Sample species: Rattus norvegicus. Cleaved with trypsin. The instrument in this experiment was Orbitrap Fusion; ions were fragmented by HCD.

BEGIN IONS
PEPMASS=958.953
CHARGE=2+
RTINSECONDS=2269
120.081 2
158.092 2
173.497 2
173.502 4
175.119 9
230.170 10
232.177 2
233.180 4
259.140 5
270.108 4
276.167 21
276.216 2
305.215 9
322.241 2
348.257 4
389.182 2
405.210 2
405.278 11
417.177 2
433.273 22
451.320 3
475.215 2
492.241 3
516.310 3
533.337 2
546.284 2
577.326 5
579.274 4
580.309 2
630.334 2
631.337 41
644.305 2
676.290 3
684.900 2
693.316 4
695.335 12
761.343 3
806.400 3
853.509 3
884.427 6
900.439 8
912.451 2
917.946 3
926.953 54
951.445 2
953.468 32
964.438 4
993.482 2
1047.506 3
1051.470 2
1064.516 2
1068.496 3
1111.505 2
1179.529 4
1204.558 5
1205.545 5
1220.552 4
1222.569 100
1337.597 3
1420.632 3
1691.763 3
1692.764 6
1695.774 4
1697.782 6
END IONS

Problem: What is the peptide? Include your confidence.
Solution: (+304.21)-QM(+15.99)DPGDFINSSETR (confidence 99%)

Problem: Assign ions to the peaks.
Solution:
120.08: immonium F
158.09: y1-NH3
175.12: y1
259.14: y2-NH3
270.11: internal DPG
276.17: y2
305.22: tag ion
405.21: y3
405.28: a1
417.18: internal PGDF
433.27: b1
475.22: y4-NH3
492.24: y4
516.31: b2-CH4SO
579.27: y5
580.31: b2
631.34: b3-CH4SO
644.31: internal PGDFIN
676.29: y6-NH3
693.32: y6
695.34: b3
806.40: y7
900.44: b6-CH4SO
926.95: precursor-CH4SO++
953.47: y8
964.44: b6
1047.51: b7-CH4SO
1051.47: y9-NH3
1068.50: y9
1111.51: b7
1204.56: y11-H2O
1205.55: y11-NH3
1222.57: y11
1337.60: y12
1420.63: y13-CH4SO

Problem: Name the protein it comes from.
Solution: CLIP-associating protein 2 (Clasp2, Q99JD4), residues 798 to 811.

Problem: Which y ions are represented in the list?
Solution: y1, y2, y3, y4, y5, y6, y7, y8, y9, y11 and y12.